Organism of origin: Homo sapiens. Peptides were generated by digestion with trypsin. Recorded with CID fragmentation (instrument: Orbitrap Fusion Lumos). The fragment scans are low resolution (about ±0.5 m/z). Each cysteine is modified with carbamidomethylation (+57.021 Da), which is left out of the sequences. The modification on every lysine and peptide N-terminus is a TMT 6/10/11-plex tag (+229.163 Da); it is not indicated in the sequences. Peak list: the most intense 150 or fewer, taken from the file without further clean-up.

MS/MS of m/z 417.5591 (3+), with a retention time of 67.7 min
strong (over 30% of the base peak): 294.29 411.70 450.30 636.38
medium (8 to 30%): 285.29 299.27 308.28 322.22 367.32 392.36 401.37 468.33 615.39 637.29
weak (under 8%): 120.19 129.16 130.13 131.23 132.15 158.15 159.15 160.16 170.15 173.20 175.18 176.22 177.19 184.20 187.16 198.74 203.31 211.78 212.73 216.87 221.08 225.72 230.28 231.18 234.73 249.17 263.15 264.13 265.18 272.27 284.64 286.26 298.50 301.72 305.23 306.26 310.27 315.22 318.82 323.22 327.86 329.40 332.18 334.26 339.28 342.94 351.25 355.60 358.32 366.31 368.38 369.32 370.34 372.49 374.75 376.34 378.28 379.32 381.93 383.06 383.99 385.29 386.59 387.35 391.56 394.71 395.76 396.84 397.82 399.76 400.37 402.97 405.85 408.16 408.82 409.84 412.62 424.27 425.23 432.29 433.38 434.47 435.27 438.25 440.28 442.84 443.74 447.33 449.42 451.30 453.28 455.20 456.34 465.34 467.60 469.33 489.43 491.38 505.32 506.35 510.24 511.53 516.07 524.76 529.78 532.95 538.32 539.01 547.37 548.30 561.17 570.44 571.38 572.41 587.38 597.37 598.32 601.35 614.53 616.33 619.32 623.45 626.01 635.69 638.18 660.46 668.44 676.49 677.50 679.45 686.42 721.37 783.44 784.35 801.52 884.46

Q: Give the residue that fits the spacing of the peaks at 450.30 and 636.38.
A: The gap is 186.08, which matches tryptophan (W), residue mass 186.08.

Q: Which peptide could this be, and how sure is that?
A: HTFWQFR
Reliability: very strong

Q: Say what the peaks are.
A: 120.19 is F immonium | 159.15 is W immonium | 234.73 is b2^2+ | 299.27 is b3-18^2+ | 308.28 is b3^2+ | 318.82 is y4^2+ | 322.22 is y2 | 367.32 is b1 | 368.38 is b1 iso1 | 392.36 is y5^2+ or b4-18^2+ | 401.37 is b4^2+ | 411.70 is precursor-18^3+ | 442.84 is y6^2+ | 450.30 is y3 | 451.30 is y3 iso1 | 456.34 is b5-18^2+ | 465.34 is b5^2+ | 468.33 is b2 | 469.33 is b2 iso1 | 597.37 is b3-18 | 598.32 is b3-18 iso1 | 615.39 is b3 | 616.33 is b3 iso1 | 636.38 is y4 | 637.29 is y4 iso1

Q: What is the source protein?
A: Xyloside xylosyltransferase 1 (XXYLT1, Q8NBI6), residues 263 to 269.